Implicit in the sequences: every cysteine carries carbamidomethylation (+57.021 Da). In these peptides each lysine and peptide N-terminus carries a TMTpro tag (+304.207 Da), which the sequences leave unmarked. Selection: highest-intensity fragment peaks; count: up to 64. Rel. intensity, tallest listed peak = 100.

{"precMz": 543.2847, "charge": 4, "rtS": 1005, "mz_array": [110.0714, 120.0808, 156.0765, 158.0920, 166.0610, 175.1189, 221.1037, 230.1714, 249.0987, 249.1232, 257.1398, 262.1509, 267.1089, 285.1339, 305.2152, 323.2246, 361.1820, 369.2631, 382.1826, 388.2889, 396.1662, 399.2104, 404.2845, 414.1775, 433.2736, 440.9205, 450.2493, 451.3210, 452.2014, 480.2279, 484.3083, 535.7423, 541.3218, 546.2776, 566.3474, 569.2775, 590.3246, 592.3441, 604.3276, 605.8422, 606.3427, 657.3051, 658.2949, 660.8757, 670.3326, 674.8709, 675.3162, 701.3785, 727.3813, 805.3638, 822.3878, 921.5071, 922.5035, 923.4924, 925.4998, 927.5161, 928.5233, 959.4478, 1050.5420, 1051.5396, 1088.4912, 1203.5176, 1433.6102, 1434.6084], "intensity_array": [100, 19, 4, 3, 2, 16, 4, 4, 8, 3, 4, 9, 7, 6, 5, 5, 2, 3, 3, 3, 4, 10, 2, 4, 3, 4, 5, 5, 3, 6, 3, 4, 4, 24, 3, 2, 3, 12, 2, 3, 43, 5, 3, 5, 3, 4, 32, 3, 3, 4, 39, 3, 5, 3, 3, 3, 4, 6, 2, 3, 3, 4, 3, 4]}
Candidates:
- KTEDEHFEFHSR (prob. 99%)
PTMs: only the fixed ones | Formula: C84[13C]14H146N22[15N]4O29 | Calculated monoisotopic mass: 2169.1100 Da | Share of listed intensity explained: 77% | Taxon: Homo sapiens | Observed mass: 2169.110 Da
Fragment assignments:
110.0714 immonium H
120.0808 immonium F
158.0920 y1-NH3
175.1189 y1
249.0987 internal EH-H2O
257.1398 internal HF-CO
262.1509 y2
267.1089 internal EH
285.1339 internal HF
305.2152 tag ion
369.2631 b1 2+
382.1826 y3-NH3
396.1662 internal EHF-H2O
399.2104 y3
414.1775 internal EHF
450.2493 b6 3+
480.2279 y7 2+
484.3083 b3 2+
535.7423 y8-H2O 2+
546.2776 y4
606.3427 b5 2+
657.3051 y5-H2O
658.2949 y5-NH3
674.8709 b6 2+
675.3162 y5
805.3638 y6-NH3
822.3878 y6
959.4478 y7
1088.4912 y8
1203.5176 y9
1433.6102 y11
1434.6084 y11 13C

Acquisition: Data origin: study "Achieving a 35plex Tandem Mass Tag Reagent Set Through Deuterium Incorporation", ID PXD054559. Organism: Homo sapiens. Cleavage enzyme: trypsin. Fragmentation by HCD.